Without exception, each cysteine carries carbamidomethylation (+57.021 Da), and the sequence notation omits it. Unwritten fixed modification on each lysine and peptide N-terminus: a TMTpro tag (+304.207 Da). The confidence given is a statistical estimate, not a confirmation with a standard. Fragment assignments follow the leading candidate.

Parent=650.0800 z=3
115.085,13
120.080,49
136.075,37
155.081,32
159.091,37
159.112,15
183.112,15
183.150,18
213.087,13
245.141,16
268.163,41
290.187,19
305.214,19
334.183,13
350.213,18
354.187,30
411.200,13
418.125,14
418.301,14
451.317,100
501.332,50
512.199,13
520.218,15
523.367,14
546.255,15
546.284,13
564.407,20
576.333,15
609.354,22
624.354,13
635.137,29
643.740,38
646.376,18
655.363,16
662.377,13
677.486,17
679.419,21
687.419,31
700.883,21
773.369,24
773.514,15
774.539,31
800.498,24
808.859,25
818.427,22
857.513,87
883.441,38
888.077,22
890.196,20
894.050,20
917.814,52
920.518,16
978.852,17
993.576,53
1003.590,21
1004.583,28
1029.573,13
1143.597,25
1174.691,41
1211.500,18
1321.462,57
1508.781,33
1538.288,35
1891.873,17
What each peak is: [(120.08, "Imm-F"), (159.09, "Imm-W"), (268.16, "internal LGP"), (305.21, "tag ion"), (451.32, "y1"), (501.33, "b2"), (564.41, "y2"), (677.49, "y3"), (687.42, "b3"), (774.54, "y4"), (800.50, "b4"), (857.51, "b5"), (1004.58, "b6"), (1174.69, "b8")]
First choice: PVWLGFLGPIIK
How sure: secure
Intensity explained: 34% | From protein: Ceruloplasmin (CP, P00450) | Position in protein: 87-98 | Taxon: Homo sapiens | Measured neutral mass: 1947.218 Da

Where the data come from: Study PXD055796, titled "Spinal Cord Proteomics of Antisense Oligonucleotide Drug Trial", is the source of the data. The specimen is from Homo sapiens. Sample details: run type: fraction series; material: spinal cord tissue; extract: high-pH reversed-phase peptide fraction; fraction: 87. Peptides were generated by digestion with trypsin. Instrument: Orbitrap Astral (fragmentation by HCD).